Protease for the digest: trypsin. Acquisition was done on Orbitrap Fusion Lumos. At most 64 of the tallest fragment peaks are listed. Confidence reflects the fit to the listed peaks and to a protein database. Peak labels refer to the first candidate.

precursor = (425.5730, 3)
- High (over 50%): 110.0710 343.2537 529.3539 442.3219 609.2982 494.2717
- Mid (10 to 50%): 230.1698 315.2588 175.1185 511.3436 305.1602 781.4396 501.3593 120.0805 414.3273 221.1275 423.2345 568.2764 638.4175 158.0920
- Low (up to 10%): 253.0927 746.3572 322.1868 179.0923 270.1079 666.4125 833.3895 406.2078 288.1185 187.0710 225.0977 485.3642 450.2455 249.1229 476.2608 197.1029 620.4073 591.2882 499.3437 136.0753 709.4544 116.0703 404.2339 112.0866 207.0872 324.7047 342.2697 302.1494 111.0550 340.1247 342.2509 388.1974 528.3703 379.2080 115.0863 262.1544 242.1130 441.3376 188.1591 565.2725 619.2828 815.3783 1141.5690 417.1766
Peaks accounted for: 110.07 H immonium; 112.09 R-NH3 immonium; 120.08 F immonium; 158.09 y(1)-NH3; 175.12 y(1); 187.07 internal DA; 197.10 internal SH-CO; 207.09 internal SH-H2O; 221.13 internal TF-CO; 225.10 internal SH; 230.17 intact tag; 249.12 internal TF; 253.09 internal HD; 270.11 internal DAT-H2O; 288.12 internal DAT; 305.16 y(2)-NH3; 315.26 a(1); 322.19 y(2); 324.70 b(4)-H2O²⁺; 340.12 internal SHD; 343.25 b(1); 406.21 y(3)-NH3; 414.33 a(2); 423.23 y(3); 442.32 b(2); 476.26 y(4)-H2O; 494.27 y(4); 501.36 a(3); 511.34 b(3)-H2O; 529.35 b(3); 591.29 y(5)-H2O; 609.30 y(5); 638.42 a(4); 666.41 b(4); 746.36 y(6); 781.44 b(5); 815.38 y(7)-H2O; 833.39 y(7)
Peptide candidates:
1. [TMT6plex]-LVSHDATFR 99%
Modified residues: a TMT 6/10/11-plex tag on the N-terminus
Formula: C54[13C]4H92N15[15N]O16
Theoretical neutral mass: 1273.6982 Da
Precursor error: -0.8 ppm
Explained intensity: 89%
Backbone bonds with an ion: 8 of 8
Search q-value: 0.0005
Residues whose order the peaks leave open: none